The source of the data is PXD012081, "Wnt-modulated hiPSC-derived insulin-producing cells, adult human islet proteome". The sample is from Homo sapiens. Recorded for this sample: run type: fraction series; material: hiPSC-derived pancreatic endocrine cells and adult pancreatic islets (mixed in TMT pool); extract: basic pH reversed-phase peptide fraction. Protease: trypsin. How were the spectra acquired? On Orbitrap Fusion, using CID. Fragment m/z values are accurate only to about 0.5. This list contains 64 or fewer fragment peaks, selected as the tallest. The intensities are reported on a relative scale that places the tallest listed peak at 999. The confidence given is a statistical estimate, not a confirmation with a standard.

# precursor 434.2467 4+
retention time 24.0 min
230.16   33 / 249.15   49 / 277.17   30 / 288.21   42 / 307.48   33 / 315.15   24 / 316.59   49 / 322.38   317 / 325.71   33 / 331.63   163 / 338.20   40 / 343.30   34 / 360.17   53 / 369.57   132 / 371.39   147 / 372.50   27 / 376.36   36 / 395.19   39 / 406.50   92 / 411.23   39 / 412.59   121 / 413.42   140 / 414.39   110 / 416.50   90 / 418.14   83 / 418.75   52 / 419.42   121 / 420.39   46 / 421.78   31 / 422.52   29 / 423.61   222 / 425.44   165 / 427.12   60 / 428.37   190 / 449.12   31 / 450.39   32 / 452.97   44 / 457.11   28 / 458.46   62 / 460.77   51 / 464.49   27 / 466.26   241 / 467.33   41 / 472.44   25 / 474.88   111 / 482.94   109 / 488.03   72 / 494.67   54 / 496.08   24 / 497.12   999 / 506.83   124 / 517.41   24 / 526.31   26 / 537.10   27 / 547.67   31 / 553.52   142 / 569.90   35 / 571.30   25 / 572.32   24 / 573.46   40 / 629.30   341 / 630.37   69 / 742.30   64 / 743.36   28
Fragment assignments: 338.20: y2, 629.30: y4, 742.30: y5, 428.37: b6 2+, 497.12: b7 2+, 331.63: b7 3+, 553.52: b8 2+, 423.61: b9 3+, 419.42: b6-H2O 2+, 630.37: y4 M+1, 743.36: y5 M+1
Putative IDs:
  (tmt)-RPITGTHLYQYR, probability 98%
Chemical formula: C76[13C]4H125N22[15N]O20 | Theoretical neutral mass: 1732.9576 Da | Error: +0.1 ppm | Cleavages seen: 5 of 11 | From protein: StAR-related lipid transfer protein 7, mitochondrial (STARD7, Q9NQZ5) | Residues: 155-166 | Taxon: Homo sapiens | Order not fixed by the main ion series: R1-T6, Y11-R12